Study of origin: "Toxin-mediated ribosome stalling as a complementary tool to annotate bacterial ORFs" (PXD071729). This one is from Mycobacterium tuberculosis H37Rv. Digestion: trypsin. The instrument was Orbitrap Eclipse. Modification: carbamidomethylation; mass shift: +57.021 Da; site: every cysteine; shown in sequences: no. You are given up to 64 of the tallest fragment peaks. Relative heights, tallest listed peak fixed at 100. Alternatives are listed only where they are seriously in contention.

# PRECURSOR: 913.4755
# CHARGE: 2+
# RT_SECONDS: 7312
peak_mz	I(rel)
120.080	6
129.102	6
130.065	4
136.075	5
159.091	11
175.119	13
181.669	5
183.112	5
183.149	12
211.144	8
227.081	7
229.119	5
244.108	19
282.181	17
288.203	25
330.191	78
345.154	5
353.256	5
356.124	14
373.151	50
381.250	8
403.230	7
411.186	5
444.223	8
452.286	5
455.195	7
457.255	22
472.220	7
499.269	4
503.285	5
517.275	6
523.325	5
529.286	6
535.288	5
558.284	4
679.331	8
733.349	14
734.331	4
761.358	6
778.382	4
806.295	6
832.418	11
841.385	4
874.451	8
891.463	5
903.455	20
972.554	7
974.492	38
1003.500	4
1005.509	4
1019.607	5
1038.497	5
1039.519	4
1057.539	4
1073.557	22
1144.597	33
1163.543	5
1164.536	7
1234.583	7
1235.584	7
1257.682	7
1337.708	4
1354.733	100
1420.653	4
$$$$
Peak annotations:
1354.733,y13
373.151,b3
974.492,y9
1144.597,y11
288.203,y2
1073.557,y10
903.455,y8
244.108,b2
282.181,internal PIA
733.349,y6
175.119,y1
183.149,internal PI-CO
832.418,y7
159.091,imm. W
444.223,a4
211.144,internal PI
381.250,internal VPIA
1257.682,y12
403.230,y3
472.220,b4
229.119,internal EV
523.325,internal PIAVAA
345.154,a3
452.286,internal PIAVA
1337.708,y13-NH3
Matches:
  WGEVPIAVAAVTNDDLR (0.99)
Modifications: none; Mass error: -0.3 ppm; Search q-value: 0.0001